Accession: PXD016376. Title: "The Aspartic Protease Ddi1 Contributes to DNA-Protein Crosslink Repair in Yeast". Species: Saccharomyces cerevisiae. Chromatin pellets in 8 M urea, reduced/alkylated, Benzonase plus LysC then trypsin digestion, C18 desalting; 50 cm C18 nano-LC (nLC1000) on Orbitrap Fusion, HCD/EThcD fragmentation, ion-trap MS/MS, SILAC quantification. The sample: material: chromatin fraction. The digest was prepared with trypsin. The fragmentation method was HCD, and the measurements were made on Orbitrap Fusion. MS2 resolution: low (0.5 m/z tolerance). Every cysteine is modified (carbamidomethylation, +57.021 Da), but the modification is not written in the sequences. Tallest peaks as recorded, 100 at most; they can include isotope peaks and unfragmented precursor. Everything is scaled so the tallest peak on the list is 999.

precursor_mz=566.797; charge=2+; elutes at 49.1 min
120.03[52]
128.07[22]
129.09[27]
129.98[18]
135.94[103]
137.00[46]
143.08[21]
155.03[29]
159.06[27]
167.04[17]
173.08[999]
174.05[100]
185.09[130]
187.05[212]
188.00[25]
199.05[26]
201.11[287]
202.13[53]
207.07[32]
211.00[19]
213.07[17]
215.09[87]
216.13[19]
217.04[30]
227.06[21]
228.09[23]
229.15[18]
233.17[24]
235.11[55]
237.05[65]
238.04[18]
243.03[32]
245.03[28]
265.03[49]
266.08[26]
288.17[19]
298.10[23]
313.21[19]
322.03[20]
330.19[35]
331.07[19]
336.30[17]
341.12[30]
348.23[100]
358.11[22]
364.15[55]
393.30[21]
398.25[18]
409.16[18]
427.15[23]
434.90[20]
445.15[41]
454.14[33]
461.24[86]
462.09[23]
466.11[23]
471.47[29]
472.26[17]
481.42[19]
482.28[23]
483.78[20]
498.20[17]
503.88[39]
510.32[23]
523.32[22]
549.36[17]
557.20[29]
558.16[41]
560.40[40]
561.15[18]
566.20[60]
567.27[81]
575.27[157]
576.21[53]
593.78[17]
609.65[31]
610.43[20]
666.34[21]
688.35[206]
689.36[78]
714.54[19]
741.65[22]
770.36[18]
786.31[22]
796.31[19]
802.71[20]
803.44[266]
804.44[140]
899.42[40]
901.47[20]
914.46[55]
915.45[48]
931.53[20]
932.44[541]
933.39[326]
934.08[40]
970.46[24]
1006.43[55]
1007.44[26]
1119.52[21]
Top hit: SLEDLNLYR[Label:13C(6)15N(4)]
Match probability: 0.99
Calculated monoisotopic mass: 1131.5800 Da
Bonds covered: 7 of 8
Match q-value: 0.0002
Protein: Protein phosphatase 1 regulatory subunit SDS22 (SDS22, P36047)
Species: Saccharomyces cerevisiae
Neutral mass: 1131.579 Da
Residues the ladder does not order: S1-L2
Fragment ions:
  135.94 Imm-Y
  173.08 a2+
  185.09 y1+
  201.11 b2+
  348.23 y2+
  427.15 b4-H2O+
  445.15 b4+
  461.24 y3+
  462.09 y3+ iso1
  575.27 y4+
  576.21 y4+ iso1
  688.35 y5+
  689.36 y5+ iso1
  803.44 y6+
  804.44 y6+ iso1
  914.46 y7-H2O+
  932.44 y7+
  933.39 y7+ iso1